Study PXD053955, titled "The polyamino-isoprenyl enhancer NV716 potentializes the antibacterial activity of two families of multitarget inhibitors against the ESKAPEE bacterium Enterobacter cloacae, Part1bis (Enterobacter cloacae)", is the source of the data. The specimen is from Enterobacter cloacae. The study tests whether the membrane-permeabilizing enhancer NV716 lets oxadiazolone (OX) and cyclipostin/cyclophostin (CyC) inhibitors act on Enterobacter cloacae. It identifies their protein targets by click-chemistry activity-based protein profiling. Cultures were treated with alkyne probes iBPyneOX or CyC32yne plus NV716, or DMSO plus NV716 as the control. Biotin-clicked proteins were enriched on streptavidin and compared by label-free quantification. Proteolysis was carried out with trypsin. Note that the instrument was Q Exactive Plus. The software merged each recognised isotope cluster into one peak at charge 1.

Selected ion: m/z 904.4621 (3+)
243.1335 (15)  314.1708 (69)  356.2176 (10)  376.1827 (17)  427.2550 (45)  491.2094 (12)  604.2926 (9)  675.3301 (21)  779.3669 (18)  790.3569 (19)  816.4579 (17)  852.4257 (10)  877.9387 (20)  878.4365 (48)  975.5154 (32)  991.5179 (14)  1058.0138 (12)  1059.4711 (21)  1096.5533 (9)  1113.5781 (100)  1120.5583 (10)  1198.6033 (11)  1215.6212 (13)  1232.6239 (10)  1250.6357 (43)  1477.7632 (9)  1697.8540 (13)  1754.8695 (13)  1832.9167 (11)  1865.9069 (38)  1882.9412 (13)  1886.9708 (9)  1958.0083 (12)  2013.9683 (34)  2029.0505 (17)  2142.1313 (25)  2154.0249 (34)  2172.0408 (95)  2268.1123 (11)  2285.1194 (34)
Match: AIELLGTMQGGYNIHPLIDALDNDK (99%)
PTMs: none
Precursor mass error: +0.3 ppm
Explained intensity: 73%
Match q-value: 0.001
Peak labels:
- 1113.5781: y10
- 2172.0408: y20
- 314.1708: b3
- 427.2550: b4
- 1250.6357: y11
- 1865.9069: y17-NH3
- 2285.1194: y21
- 2013.9683: y18
- 2154.0249: y20-H2O
- 675.3301: y6
- 877.9387: y16²⁺
- 790.3569: y7
- 376.1827: y3
- 243.1335: int(IE)
- 1697.8540: y15
- 1882.9412: y17
- 1754.8695: y16
- 491.2094: y4
- 1058.0138: y19²⁺
- 2268.1123: y21-NH3
- 1232.6239: y11-H2O
- 356.2176: int(IEL)
- 1096.5533: y10-NH3
- 604.2926: y5
- 1477.7632: y13